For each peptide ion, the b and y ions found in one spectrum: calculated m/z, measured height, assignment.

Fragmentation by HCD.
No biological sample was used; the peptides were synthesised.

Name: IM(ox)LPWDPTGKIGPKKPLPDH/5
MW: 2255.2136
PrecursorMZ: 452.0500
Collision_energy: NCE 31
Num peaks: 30
156.077 999 y1+
184.582 31 y3++
261.127 608 b2+
271.104 133 y2+
289.650 157 y5++
330.191 16 y9+++
353.698 49 y6++
368.156 912 y3+
374.211 500 b3+
429.591 50 y12+++
463.273 174 y13+++
466.272 38 y8++
471.264 95 b4+
481.241 56 y4+
494.782 90 y9++
495.624 583 y14+++
533.967 44 y15+++
551.324 96 y10++
578.293 305 y5+
578.297 305 b10++
615.372 21 y11++
643.883 172 y12++
657.343 36 b5+
694.406 266 y13++
706.388 47 y6+
742.933 29 y14++
772.370 27 b6+
834.483 18 y7+
931.536 18 y8+
988.557 36 y9+

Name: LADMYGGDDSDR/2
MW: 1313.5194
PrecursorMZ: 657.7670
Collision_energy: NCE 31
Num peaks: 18
175.119 156 y1+
185.128 201 b2+
290.146 11 y2+
300.155 752 b3+
377.178 166 y3+
431.196 36 b4+
442.673 38 y8++
492.205 158 y4+
594.259 12 b5+
601.225 3 y11++
607.232 42 y5+
664.253 160 y6+
721.275 999 y7+
884.338 753 y8+
1015.379 236 y9+
1130.406 371 y10+
1140.415 2 b11+
1201.443 126 y11+

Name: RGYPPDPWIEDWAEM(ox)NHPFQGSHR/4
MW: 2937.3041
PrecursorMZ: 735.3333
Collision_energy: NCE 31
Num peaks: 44
175.119 135 y1+
237.627 16 b4++
312.178 29 y2+
343.666 29 b6++
377.193 184 b3+
392.193 127 b7++
399.210 17 y3+
414.709 15 y7++
456.231 83 y4+
474.246 48 b4+
483.239 30 y8++
485.233 65 b8++
540.260 23 y9++
541.775 32 b9++
571.299 10 b5+
584.290 52 y5+
606.296 30 b10++
613.778 64 y10++
663.809 12 b11++
678.299 108 y11++
686.326 999 b6+
713.818 219 y12++
731.358 55 y6+
751.669 25 y18+++
756.849 16 b12++
783.378 335 b7+
792.367 12 b13++
806.857 182 y13++
828.411 533 y7+
847.374 9 b21+++
864.371 189 y14++
928.892 296 y15++
930.406 33 b15++
965.470 83 y8+
969.458 411 b8+
985.434 162 y16++
1078.474 39 y17++
1079.513 53 y9+
1082.542 39 b9+
1127.000 14 y18++
1211.584 16 b10+
1226.548 22 y10+
1326.611 54 b11+
1355.591 11 y11+

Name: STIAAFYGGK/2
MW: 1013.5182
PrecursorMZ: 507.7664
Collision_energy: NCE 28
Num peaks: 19
147.113 13 y1+
189.087 272 b2+
204.134 24 y2+
261.156 95 y3+
302.171 98 b3+
321.666 2 y6++
357.184 2 y7++
373.208 59 b4+
413.727 94 y8++
424.219 122 y4+
444.245 10 b5+
464.250 7 y9++
571.287 183 y5+
591.314 1 b6+
642.325 518 y6+
713.362 999 y7+
754.377 5 b7+
826.446 468 y8+
927.493 7 y9+

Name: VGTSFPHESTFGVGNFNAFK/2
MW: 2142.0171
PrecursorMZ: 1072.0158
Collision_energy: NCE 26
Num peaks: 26
147.113 167 y1+
294.181 479 y2+
365.218 235 y3+
479.261 90 y4+
492.245 102 b5+
626.330 172 y5+
726.357 102 b7+
777.870 132 y14++
797.394 357 y7+
826.397 999 y15++
855.400 290 b8+
899.931 96 y16++
925.429 249 b18++
942.432 179 b9+
943.447 201 y17++
953.484 296 y9+
993.971 137 y18++
1022.482 96 y19++
1100.552 140 y10+
1190.548 201 b11+
1201.600 104 y11+
1288.632 612 y12+
1346.638 202 b13+
1417.675 176 y13+
1651.786 542 y15+
1664.770 105 b16+

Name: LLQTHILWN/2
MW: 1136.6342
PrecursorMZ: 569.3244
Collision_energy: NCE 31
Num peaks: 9
133.061 999 y1+
227.175 418 b2+
319.140 415 y2+
593.341 759 b5+
682.367 167 y5+
706.425 917 b6+
819.509 975 b7+
911.473 179 y7+
1005.588 250 b8+

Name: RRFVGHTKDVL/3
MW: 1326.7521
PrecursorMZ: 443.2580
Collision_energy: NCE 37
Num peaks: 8
132.102 251 y1+
157.108 71 b2++
231.170 76 y2+
377.217 165 b6++
427.741 181 b7++
491.788 999 b8++
549.302 869 b9++
616.368 80 b5+

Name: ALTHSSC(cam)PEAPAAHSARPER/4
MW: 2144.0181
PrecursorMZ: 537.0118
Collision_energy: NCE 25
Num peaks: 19
185.128 21 b2+
364.528 331 y10+++
379.169 15 b7++
388.207 90 y11+++
427.695 27 b8++
462.244 40 y8++
463.573 221 y13+++
492.216 171 b9++
497.762 64 y9++
527.735 85 b10++
546.289 999 y10++
581.807 234 y11++
597.299 15 b6+
646.329 74 y12++
654.306 38 y18+++
694.855 128 y13++
757.330 212 b7+
983.425 41 b9+
1054.462 62 b10+

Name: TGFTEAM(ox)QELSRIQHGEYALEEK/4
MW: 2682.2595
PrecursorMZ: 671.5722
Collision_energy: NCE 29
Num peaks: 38
147.113 147 y1+
159.076 435 b2+
203.103 82 y3++
276.155 265 y2+
306.145 293 b3+
405.198 47 y3+
407.193 90 b4+
518.282 29 y4+
538.256 139 y9++
558.293 25 y14+++
589.319 46 y5+
601.307 18 y15+++
607.272 28 b6+
643.994 45 y16+++
658.828 29 y11++
693.005 173 y17+++
716.685 496 y18+++
736.878 42 y12++
752.383 95 y6+
759.699 357 y19+++
760.364 451 b20+++
780.394 160 y13++
793.381 999 y20+++
836.936 247 y14++
842.404 279 y21+++
861.411 223 y22+++
873.417 24 b15++
881.425 58 y7+
901.458 221 y15++
938.447 194 y8+
965.487 253 y16++
1039.005 97 y17++
1074.523 122 y18++
1075.505 183 y9+
1139.044 39 y19++
1140.042 35 b20++
1189.568 20 y20++
1204.563 25 b21++

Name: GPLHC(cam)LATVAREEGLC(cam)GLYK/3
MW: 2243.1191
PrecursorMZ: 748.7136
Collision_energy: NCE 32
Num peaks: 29
147.113 115 y1+
155.081 78 b2+
268.166 20 b3+
310.176 133 y2+
405.224 80 b4+
423.260 17 y3+
480.282 20 y4+
565.255 42 b5+
612.806 16 y10++
640.312 26 y5+
648.324 20 y11++
678.339 25 b6+
697.858 19 y12++
717.862 15 b13++
746.372 29 b14++
749.376 999 b7+
783.901 52 y14++
802.914 47 b15++
810.418 14 y7+
840.443 106 y15++
882.930 14 b16++
911.440 95 b17++
920.458 215 y16++
939.460 12 y8+
949.492 20 b9+
967.982 54 b18++
988.988 144 y17++
1045.530 52 y18++
1049.514 25 b19++

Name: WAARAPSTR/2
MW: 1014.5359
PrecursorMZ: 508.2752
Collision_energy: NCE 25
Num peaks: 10
175.119 999 y1+
258.124 356 b2+
329.161 80 b3+
379.717 101 y7++
460.251 306 y4+
485.262 327 b4+
531.289 552 y5+
556.299 216 b5+
740.384 91 b7+
841.432 632 b8+

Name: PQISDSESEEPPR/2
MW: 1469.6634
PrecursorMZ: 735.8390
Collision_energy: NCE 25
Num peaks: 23
175.119 21 y1+
226.119 999 b2+
272.172 33 y2+
339.203 462 b3+
369.224 651 y3+
426.235 115 b4+
498.267 118 y4+
541.262 201 b5+
623.283 7 y11++
627.310 57 y5+
628.294 38 b6+
687.313 105 y12++
714.342 195 y6+
757.336 82 b7+
843.384 92 y7+
844.368 47 b8+
930.416 303 y8+
973.411 57 b9+
1045.443 199 y9+
1102.453 280 b10+
1132.475 718 y10+
1245.559 837 y11+
1373.618 44 y12+

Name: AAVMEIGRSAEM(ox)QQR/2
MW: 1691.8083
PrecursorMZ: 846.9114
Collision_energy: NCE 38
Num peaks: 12
143.081 370 b2+
175.119 954 y1+
242.150 999 b3+
303.178 184 y2+
373.190 230 b4+
431.236 192 y3+
502.233 391 b5+
596.299 110 y10++
828.440 231 b8+
865.383 180 y7+
986.509 149 b10+
1115.551 534 b11+

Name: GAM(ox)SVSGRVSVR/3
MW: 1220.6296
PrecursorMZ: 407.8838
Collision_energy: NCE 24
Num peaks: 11
129.066 85 b2+
175.119 24 y1+
276.101 44 b3+
337.209 40 y6++
361.219 8 y3+
363.133 11 b4+
380.725 255 y7++
430.259 171 y8++
460.288 8 y4+
473.775 999 y9++
547.293 779 y10++